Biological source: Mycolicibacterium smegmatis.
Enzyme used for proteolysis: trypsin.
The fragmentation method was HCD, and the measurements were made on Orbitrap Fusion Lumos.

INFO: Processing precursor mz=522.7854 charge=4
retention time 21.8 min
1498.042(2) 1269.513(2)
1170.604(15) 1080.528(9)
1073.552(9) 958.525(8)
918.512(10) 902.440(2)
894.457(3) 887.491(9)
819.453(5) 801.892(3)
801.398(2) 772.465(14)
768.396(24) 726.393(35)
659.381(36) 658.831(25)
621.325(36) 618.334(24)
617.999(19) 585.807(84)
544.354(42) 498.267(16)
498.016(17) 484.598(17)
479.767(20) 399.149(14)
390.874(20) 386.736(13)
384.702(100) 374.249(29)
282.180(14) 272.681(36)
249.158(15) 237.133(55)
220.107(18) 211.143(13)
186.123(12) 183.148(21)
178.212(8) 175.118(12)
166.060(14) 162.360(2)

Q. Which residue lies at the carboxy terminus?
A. R (arginine).

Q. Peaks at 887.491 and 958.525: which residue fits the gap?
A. Delta = 71.034; match: alanine (A) (residue mass 71.037).

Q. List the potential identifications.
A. VHSQGKPIAPDADLDGLAKR
Reliability: high, 99%
Could also be: -

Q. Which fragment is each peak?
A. 175.118 y1 +R, 374.249 y3 +AK, 544.354 y5 +GL, 272.681 y5^2, 659.381 y6 +D, 772.465 y7 +L, 386.736 y7^2, 887.491 y8 +D, 958.525 y9 +A, 479.767 y9^2, 1073.552 y10 +D, 1170.604 y11 +P, 585.807 y11^2, 390.874 y11^3, 621.325 y12^2 +A, 726.393 y14^2 +PI, 484.598 y14^3, 617.999 y18^3, 498.016 y19^4 +H, 237.133 b2 +VH, 918.512 b9, 658.831 b13^2, 801.398 b16^2 +LDG, 183.148 internal PI-CO, 186.123 internal GK, 211.143 internal PI, 282.180 internal PIA, 399.149 internal PDAD, 498.267 y19^4 13C, 618.334 y18^3 13C